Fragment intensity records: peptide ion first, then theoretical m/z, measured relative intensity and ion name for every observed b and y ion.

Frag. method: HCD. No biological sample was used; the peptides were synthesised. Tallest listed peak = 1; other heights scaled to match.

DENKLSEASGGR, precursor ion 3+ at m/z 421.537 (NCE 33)
175.119|0.12 [y1+]
188.601|0.07 [y4++]
232.140|0.09 [y2+]
245.077|0.18 [b2+]
289.162|0.48 [y3+]
359.120|0.06 [b3+]
376.194|1.00 [y4+]
447.231|0.61 [y5+]
452.746|0.04 [y9++]
487.215|0.05 [b4+]
509.767|0.01 [y10++]
576.274|0.19 [y6+]
600.299|0.10 [b5+]
663.306|0.33 [y7+]
687.331|0.08 [b6+]
776.390|0.21 [y8+]
816.373|0.06 [b7+]

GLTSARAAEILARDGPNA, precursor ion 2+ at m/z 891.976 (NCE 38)
171.113|0.28 [b2+]
204.098|0.06 [y2+]
272.160|0.21 [b3+]
301.151|0.26 [y3+]
358.172|0.09 [y4+]
430.230|0.03 [b5+]
473.199|0.04 [y5+]
485.769|0.03 [b10++]
586.331|0.25 [b6+]
655.881|0.26 [b13++]
657.368|0.03 [b7+]
700.337|0.22 [y7+]
712.884|0.09 [y14++]
713.394|1.00 [b14++]
728.405|0.12 [b8+]
741.905|0.07 [b15++]
756.400|0.07 [y15++]
790.431|0.04 [b16++]
813.421|0.27 [y8+]
847.453|0.22 [b17++]
857.448|0.59 [b9+]
926.505|0.37 [y9+]
970.532|0.42 [b10+]
1055.548|0.37 [y10+]
1083.616|0.27 [b11+]
1126.585|0.50 [y11+]
1154.653|0.16 [b12+]
1197.622|0.57 [y12+]

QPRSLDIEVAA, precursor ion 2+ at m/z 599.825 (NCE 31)
161.092|0.20 [y2+]
260.160|0.02 [y3+]
349.185|0.04 [b6++]
405.727|0.03 [b7++]
470.248|0.17 [b8++]
519.783|0.03 [b9++]
697.363|0.19 [b6+]
810.447|0.13 [b7+]
939.489|1.00 [b8+]
1038.558|0.19 [b9+]

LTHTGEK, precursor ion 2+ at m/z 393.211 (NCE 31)
147.113|0.34 [y1+]
286.145|0.94 [y5++]
336.669|0.48 [y6++]
434.225|1.00 [y4+]
571.283|0.59 [y5+]
672.331|0.49 [y6+]